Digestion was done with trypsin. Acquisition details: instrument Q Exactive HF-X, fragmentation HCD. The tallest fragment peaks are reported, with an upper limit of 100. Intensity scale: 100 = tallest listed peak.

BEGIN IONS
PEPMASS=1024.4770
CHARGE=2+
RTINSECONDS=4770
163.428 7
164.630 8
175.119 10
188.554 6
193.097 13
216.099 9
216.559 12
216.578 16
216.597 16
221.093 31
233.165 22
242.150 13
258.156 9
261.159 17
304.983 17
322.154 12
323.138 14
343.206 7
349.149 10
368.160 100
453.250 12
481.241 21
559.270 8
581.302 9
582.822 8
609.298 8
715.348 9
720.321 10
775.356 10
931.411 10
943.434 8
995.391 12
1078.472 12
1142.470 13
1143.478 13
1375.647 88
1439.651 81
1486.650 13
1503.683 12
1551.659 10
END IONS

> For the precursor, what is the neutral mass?
A neutral mass of 2046.939 Da follows from (m/z − 1.00728) × 2.

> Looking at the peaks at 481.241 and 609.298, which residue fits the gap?
That is a gap of 128.057, so it matches glutamine (Q) (residue mass 128.059).

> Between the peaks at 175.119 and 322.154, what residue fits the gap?
Here the gap is 147.035, a match for methionine (M) with oxidation with its residue mass of 147.035.

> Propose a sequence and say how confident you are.
GYFIQPTVFTDVQDDM[+15.9949]R (almost certain, 99%)

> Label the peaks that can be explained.
175.119: y1
322.154: y2
995.391: y8
1142.470: y9
1439.651: y12
720.321: y12^2
221.093: b2
368.160: b3
481.241: b4
609.298: b5
258.156: y2-CH4SO
931.411: y8-CH4SO
1078.472: y9-CH4SO
1375.647: y12-CH4SO
775.356: y13-H2O^2
193.097: a2
453.250: a4
581.302: a5
233.165: int FI-CO
242.150: int IQ
261.159: int FI
1143.478: y9 M+1

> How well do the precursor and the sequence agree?
Calculation gives m/z 1024.4751, hence an error of +1.8 ppm.

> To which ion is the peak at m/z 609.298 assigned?
The peak at m/z 609.298 is b5: the first 5 residues (GYFIQ), charge 1+.

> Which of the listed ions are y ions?
y1, y2, y8, y9 and y12.